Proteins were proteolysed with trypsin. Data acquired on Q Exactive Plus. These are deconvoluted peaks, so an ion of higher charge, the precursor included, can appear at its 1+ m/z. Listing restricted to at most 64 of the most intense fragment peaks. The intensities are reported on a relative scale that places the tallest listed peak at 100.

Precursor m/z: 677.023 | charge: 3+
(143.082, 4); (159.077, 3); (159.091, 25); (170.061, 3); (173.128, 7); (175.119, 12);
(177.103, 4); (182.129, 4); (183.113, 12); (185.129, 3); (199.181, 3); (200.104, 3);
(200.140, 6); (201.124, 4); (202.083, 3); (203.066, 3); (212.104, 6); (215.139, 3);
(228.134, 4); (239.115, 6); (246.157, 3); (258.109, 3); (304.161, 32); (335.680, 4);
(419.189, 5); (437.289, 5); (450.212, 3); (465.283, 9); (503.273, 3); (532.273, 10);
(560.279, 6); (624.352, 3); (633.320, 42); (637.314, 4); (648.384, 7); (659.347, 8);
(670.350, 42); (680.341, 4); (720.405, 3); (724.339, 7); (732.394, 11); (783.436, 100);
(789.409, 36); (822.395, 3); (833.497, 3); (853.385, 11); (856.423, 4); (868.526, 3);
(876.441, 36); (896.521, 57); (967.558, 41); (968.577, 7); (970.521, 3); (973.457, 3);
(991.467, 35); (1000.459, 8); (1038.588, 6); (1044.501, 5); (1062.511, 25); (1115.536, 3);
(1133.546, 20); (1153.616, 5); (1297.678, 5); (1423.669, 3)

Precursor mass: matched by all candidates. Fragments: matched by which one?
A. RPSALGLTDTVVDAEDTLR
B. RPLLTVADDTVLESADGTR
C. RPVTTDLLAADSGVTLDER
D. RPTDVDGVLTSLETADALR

RPVTTDLLAADSGVTLDER, labeled C. Series b and y, matched ions: 3 for A, 1 for B, 19 for C and 1 for D.

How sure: 99%
Ion assignments: b7 (783.436), b8 (896.521), b6 (670.350), y5 (633.320), b9 (967.558), y8 (876.441), y7 (789.409), y9 (991.467), y2 (304.161), y10 (1062.511), y11 (1133.546), y1 (175.119), int. VT-H2O (183.113), y6 (732.394), y4 (532.273), int. VT-CO (173.128), b10 (1038.588), b13 (1297.678), b11 (1153.616), y3 (419.189), y10-H2O (1044.501), int. VT (201.124), b6++ (335.680), int. AA (143.082), int. AAD (258.109), a8 (868.526), int. LA (185.129), int. DS (203.066), y9-H2O (973.457), int. TL (215.139), y11-H2O (1115.536)